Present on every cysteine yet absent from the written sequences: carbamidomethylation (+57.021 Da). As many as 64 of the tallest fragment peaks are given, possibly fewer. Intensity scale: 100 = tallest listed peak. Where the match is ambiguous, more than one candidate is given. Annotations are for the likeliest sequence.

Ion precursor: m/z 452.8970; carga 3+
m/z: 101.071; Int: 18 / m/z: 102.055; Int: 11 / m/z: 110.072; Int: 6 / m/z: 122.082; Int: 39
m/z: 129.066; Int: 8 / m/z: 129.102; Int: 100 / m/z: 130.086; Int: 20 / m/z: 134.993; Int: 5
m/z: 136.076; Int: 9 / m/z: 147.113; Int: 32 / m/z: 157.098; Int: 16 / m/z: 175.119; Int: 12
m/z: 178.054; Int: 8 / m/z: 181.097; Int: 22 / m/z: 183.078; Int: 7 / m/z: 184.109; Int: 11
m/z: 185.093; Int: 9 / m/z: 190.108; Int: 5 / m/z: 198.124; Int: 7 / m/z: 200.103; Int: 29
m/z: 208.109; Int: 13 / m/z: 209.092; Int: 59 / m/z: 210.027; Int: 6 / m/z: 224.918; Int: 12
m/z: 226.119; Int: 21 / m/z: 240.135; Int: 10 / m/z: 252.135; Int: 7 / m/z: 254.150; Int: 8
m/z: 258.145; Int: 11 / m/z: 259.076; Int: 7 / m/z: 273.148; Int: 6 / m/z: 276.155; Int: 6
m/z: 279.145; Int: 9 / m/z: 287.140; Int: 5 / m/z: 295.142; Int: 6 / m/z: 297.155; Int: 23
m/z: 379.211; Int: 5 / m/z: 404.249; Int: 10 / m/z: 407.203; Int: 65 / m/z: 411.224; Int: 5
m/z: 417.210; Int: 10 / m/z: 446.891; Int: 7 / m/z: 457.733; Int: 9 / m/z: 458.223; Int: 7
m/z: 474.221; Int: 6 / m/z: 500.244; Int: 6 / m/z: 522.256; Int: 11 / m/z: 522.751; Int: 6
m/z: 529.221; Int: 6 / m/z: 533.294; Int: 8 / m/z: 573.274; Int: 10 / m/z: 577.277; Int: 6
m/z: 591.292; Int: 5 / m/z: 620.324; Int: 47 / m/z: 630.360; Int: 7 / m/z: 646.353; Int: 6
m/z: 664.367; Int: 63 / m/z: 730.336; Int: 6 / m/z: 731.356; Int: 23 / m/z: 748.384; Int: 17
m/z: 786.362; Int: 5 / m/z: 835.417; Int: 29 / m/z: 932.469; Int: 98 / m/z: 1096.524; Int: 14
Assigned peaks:
- a1, 101.07
- immonium E, 102.06
- y1-H2O, 129.10
- y1-NH3, 130.09
- y1, 147.11
- int. PS-CO, 157.10
- int. PS, 185.09
- a2, 198.12
- int. AQ, 200.10
- b2-H2O, 208.11
- b2-NH3, 209.09
- b2, 226.12
- y2-H2O, 258.15
- y2, 276.16
- b3-H2O, 279.15
- b3, 297.16
- y3, 404.25
- b4-H2O, 407.20
- prec-H2O+++, 446.89
- y8-H2O++, 457.73
- y8-NH3++, 458.22
- int. SEKE, 474.22
- y9-NH3++, 522.26
- int. PSQSE, 529.22
- y4, 533.29
- b6-H2O, 591.29
- y5, 620.32
- y6-NH3, 731.36
- y6, 748.38
- y7, 835.42
- y8, 932.47
Possible sequences:
- QPAQPSQSEKEK	almost certain
Formula: C56H93N17O22
Theoretical neutral mass: 1355.6681 Da
Matched intensity: 68%
Bonds covered: 10 of 11
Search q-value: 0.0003
Protein match: Endoplasmic reticulum junction formation protein lunapark (LNP1, P38878)

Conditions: The study covers Chlamydomonas reinhardtii and Saccharomyces cerevisiae. Peptides were produced with trypsin as the protease. Instrument of acquisition: Q Exactive HF. Peaks come from MaxQuant's processed lists, in which most multiply charged fragments are given as 1+.